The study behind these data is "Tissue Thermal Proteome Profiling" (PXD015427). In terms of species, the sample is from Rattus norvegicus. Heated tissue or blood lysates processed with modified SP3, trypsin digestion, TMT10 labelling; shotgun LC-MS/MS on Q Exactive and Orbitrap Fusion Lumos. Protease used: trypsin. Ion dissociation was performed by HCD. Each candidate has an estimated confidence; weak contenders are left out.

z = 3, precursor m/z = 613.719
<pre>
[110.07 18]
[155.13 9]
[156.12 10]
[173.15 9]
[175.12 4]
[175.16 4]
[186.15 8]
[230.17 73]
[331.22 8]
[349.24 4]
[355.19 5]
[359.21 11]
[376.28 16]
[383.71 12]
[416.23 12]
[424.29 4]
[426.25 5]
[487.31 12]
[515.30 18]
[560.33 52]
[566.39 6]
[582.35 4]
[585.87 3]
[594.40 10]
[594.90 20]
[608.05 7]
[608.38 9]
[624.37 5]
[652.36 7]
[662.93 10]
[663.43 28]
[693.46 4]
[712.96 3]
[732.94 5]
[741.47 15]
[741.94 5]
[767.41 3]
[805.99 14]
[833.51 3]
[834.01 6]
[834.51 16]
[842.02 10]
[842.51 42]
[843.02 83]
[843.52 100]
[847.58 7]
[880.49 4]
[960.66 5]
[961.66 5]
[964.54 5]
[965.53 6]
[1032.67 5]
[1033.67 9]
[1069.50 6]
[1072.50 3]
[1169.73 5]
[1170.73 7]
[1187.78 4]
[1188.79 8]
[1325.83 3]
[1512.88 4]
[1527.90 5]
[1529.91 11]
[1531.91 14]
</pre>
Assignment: [+229.1629]-EGVHGGLINK[+229.1629]K[+229.1629]
Posterior probability: 0.99
Other candidates: none close
Elemental formula: C74[13C]12H146N19[15N]3O21; Calculated monoisotopic mass: 1838.1347 Da; Intensity explained: 29%; Bonds covered: 9 of 10; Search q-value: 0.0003; From protein: Profilin-1 (Pfn1, P62963); Location: 117-127; Order not fixed by the main ion series: N9-K10
Fragment matches: {"imm H": 110.07, "cleaved tag": 230.17, "a1": 331.22, "b5 2+": 355.19, "b1": 359.21, "y1": 376.28, "b6 2+": 383.71, "b2": 416.23, "y3 2+": 424.29, "a3": 487.31, "b3": 515.30, "y7 2+": 594.40, "a4": 624.37, "b4": 652.36, "y8 2+": 662.93, "y3": 847.58, "y4": 960.66, "y4 isotope": 961.66, "y7": 1187.78}